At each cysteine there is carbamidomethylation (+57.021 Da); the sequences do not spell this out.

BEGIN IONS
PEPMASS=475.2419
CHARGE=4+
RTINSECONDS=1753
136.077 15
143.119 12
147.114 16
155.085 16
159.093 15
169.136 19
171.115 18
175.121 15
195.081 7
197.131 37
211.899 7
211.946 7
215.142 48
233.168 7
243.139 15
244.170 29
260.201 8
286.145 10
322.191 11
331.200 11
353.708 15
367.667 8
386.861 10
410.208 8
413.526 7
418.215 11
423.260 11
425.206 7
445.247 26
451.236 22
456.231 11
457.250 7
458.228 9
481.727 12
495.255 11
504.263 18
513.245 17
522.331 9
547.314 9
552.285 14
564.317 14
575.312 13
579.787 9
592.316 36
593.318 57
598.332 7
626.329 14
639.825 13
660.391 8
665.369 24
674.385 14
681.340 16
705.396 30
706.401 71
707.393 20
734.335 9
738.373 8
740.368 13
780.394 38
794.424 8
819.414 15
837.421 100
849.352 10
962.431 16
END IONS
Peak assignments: y1 +R 175.121, y4 +HGS 456.231, y6 +YD 734.335, y6^2 367.667, y7 +D 849.352, y8 +L 962.431, y8^2 481.727, y10^2 +PV 579.787, y10^3 386.861, b5 513.245, b6 +L 626.329, b7 +N 740.368, b8 +P 837.421, b8-18 819.414, b8-18^2 410.208, a6 598.332, immonium Y 136.077
Leading candidate: DRGPSLNPVLDYDHGSR
How sure: firm, 99%
Cleavages seen: 9 of 16; Protein match: Matrin-3 (MATR3, P43243); Position in protein: 191-207; Observed mass: 1896.938 Da; Stretches of unproven order: D1-S5, Y12-D13, H14-S16

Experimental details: Sample organism: Homo sapiens. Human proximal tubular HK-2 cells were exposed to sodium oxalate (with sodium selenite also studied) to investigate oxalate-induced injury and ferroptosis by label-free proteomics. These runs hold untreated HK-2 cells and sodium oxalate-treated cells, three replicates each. Recorded for this sample: strain: HK-2; material: cells. Enzyme: trypsin. Instrument: Q Exactive (fragmentation by HCD).